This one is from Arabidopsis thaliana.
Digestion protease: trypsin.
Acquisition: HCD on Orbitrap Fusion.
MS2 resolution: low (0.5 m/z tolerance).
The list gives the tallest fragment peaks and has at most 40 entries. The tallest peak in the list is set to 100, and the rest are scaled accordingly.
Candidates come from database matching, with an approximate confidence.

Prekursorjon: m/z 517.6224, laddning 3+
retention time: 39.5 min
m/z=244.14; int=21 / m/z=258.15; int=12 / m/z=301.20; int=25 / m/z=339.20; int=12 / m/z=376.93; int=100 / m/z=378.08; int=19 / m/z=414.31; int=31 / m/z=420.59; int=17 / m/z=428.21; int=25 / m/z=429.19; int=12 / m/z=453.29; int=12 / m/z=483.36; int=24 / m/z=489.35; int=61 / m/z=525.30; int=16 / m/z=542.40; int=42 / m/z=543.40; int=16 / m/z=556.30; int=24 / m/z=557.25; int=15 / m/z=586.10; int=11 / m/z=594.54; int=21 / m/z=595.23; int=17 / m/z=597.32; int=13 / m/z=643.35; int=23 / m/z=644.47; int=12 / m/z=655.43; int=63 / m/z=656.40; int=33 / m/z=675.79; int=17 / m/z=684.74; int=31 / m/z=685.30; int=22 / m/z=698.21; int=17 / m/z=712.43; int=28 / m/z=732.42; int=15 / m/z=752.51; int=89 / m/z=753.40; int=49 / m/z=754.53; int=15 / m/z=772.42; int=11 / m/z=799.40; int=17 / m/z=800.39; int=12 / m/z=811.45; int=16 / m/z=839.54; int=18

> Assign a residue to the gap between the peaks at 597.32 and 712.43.
The gap is 115.11, which matches aspartate (D), residue mass 115.03.

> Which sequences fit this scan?
GVKPASGDSPLQLGPK (almost certain, 99%)

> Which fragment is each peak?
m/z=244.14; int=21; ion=y2 / m/z=258.15; int=12; ion=? / m/z=301.20; int=25; ion=y3 / m/z=339.20; int=12; ion=? / m/z=376.93; int=100; ion=y7^2 / m/z=378.08; int=19; ion=? / m/z=414.31; int=31; ion=y4 / m/z=420.59; int=17; ion=y8^2 / m/z=428.21; int=25; ion=? / m/z=429.19; int=12; ion=? / m/z=453.29; int=12; ion=b5 / m/z=483.36; int=24; ion=? / m/z=489.35; int=61; ion=? / m/z=525.30; int=16; ion=y5-17 / m/z=542.40; int=42; ion=y5 / m/z=543.40; int=16; ion=y5+i / m/z=556.30; int=24; ion=? / m/z=557.25; int=15; ion=? / m/z=586.10; int=11; ion=? / m/z=594.54; int=21; ion=? / m/z=595.23; int=17; ion=? / m/z=597.32; int=13; ion=b7 / m/z=643.35; int=23; ion=? / m/z=644.47; int=12; ion=? / m/z=655.43; int=63; ion=y6 / m/z=656.40; int=33; ion=y6+i / m/z=675.79; int=17; ion=? / m/z=684.74; int=31; ion=? / m/z=685.30; int=22; ion=? / m/z=698.21; int=17; ion=y14^2 / m/z=712.43; int=28; ion=b8 / m/z=732.42; int=15; ion=? / m/z=752.51; int=89; ion=y7 / m/z=753.40; int=49; ion=y7+i / m/z=754.53; int=15; ion=? / m/z=772.42; int=11; ion=? / m/z=799.40; int=17; ion=b9 / m/z=800.39; int=12; ion=? / m/z=811.45; int=16; ion=? / m/z=839.54; int=18; ion=y8

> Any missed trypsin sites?
There are none.

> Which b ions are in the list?
b5, b7, b8 and b9.